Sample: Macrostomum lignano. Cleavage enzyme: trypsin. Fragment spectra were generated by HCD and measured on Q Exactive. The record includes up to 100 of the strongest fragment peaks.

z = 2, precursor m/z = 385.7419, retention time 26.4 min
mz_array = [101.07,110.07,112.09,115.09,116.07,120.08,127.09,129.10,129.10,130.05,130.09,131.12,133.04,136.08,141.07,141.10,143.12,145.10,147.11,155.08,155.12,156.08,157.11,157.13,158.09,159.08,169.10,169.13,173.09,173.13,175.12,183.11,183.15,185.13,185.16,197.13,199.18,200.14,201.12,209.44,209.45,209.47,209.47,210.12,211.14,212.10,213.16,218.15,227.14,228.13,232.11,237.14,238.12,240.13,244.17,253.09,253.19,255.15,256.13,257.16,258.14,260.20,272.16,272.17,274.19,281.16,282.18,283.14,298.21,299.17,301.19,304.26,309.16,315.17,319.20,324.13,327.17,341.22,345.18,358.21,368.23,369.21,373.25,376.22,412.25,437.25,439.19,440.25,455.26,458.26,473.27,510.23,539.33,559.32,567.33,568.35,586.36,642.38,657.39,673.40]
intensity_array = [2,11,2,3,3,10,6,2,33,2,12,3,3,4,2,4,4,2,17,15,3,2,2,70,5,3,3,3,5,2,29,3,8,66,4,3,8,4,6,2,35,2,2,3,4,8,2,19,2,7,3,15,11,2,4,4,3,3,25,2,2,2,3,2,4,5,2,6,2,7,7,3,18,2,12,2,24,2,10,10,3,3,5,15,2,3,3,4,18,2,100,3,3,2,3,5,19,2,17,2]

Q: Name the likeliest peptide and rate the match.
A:
1. IALPGTAK - near certain

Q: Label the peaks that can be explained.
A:
147.11 y1
218.15 y2
319.20 y3
376.22 y4
473.27 y5
237.14 y5++
586.36 y6
657.39 y7
185.13 b2
298.21 b3
129.10 y1-H2O
130.09 y1-NH3
200.14 y2-H2O
201.12 y2-NH3
301.19 y3-H2O
358.21 y4-H2O
455.26 y5-H2O
228.13 y5-H2O++
568.35 y6-H2O
157.13 a2
127.09 int. PG-CO
141.07 int. GT-H2O
145.10 int. TA-CO
155.08 int. PG
159.08 int. GT
173.09 int. TA
183.15 int. LP-CO
211.14 int. LP
238.12 int. PGT-H2O
256.13 int. PGT
282.18 int. ALP
327.17 int. PGTA
369.21 int. LPGT

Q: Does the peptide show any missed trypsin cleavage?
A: No.

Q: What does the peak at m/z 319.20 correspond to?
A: The peak at m/z 319.20 is the ion y3, which here means the last 3 residues (TAK), charge 1+.

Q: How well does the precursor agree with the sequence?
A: A theoretical m/z of 385.7422 puts the error at -0.7 ppm.

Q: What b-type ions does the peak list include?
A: b2 and b3.